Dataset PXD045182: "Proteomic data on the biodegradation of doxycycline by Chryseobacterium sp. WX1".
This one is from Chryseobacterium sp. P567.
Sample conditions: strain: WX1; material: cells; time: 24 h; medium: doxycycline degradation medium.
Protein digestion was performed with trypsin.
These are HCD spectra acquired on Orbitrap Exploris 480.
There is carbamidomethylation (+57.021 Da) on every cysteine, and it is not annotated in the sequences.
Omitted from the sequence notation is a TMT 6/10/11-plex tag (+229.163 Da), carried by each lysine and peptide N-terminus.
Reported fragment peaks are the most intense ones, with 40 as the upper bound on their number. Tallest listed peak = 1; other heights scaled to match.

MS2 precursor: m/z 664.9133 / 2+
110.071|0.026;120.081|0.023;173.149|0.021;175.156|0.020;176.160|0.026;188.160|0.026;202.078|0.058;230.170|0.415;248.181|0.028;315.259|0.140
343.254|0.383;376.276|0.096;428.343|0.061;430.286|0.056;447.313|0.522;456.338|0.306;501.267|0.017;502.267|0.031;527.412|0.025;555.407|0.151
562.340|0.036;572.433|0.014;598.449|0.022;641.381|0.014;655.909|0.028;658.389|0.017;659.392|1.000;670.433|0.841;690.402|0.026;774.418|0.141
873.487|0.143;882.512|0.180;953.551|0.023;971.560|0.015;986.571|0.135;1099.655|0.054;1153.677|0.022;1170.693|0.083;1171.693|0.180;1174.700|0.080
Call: LIVDPDAK (prob. 99%)
Modifications: only the fixed ones | Monoisotopic mass: 1327.8117 Da | Precursor mass error: +0.3 ppm | Intensity explained: 86% | Bond coverage: 7 of 7 | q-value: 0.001 | Measured neutral mass: 1327.812 Da
Peaks accounted for:
intact tag 230.170
a1 315.259
b1 343.254
y1 376.276
a2 428.343
y2-17 430.286
y2 447.313
b2 456.338
a3 527.412
b3 555.407
y3 562.340
y4-18 641.381
parent-18(2+) 655.909
y4 659.392
b4 670.433
y5 774.418
y6 873.487
b6 882.512
b7 953.551
y7 986.571